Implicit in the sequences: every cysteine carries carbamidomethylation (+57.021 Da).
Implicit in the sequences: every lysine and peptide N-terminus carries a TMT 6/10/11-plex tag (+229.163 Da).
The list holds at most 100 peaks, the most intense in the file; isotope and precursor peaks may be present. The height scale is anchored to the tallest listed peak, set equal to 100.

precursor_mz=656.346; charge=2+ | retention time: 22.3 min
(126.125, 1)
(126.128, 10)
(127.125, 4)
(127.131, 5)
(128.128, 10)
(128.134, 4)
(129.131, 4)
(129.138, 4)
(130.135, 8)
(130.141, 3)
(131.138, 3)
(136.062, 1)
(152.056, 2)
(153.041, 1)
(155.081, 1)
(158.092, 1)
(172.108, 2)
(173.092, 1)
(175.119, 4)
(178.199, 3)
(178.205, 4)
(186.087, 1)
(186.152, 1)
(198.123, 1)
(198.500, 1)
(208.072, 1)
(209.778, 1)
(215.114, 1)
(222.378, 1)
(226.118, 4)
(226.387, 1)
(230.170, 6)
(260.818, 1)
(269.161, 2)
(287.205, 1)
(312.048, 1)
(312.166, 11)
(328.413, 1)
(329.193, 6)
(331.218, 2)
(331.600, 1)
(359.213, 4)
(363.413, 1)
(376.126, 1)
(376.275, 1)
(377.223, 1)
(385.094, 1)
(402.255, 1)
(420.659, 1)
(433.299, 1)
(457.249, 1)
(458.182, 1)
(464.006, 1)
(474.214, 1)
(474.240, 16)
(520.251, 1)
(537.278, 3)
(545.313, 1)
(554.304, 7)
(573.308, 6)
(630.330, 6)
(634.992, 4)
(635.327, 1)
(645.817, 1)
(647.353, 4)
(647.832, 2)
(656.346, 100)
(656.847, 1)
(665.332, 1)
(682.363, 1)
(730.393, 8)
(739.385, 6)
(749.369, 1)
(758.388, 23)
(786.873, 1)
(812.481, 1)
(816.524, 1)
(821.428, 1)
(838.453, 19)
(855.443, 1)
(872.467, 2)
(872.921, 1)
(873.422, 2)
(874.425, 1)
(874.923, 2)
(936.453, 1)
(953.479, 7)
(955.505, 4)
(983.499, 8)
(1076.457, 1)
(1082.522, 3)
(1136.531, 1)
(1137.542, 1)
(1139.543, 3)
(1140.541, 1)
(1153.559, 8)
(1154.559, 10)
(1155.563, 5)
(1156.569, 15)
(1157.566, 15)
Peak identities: 656.346 is parent^2 | 758.388 is b5 | 838.453 is y8 | 474.240 is b2 | 312.166 is y3-NH3 | 126.128 is reporter | 128.128 is reporter | 983.499 is b7 | 730.393 is a5 | 130.135 is reporter | 953.479 is y9 | 554.304 is y5 | 230.170 is intact tag | 329.193 is y3 | 630.330 is b4 | 573.308 is b3 | 739.385 is y7 | 127.131 is reporter | 128.134 is reporter | 175.119 is y1 | 129.131 is reporter | 226.118 is internal-QP | 955.505 is a7 | 127.125 is reporter | 129.138 is reporter | 359.213 is b1 | 537.278 is y5-NH3 | 131.138 is reporter | 130.141 is reporter | 647.832 is parent-NH3^2 | 331.218 is a1 | 215.114 is y2-NH3 | 821.428 is y8-NH3 | 682.363 is y6 | 855.443 is b6 | 665.332 is y6-NH3 | 158.092 is y1-NH3 | 936.453 is y9-NH3 | 155.081 is internal-PG | 126.125 is reporter | 545.313 is a3 | 198.123 is internal-QP-CO | 457.249 is y4 | 656.847 is parent^2 M+1 | 186.087 is internal-GQ
Leading candidate: EDVGQPQPGR
Posterior probability: 99%
Theoretical neutral mass: 1310.6782 Da
Matched intensity: 75%
Backbone bonds with an ion: 8 of 9
Taxon: Mus musculus
Observed mass: 1310.677 Da

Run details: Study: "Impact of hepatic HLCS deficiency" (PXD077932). The sample under study is from Mus musculus. Peptides were generated by digestion with trypsin. Fragment spectra were generated by HCD and measured on Orbitrap Fusion Lumos.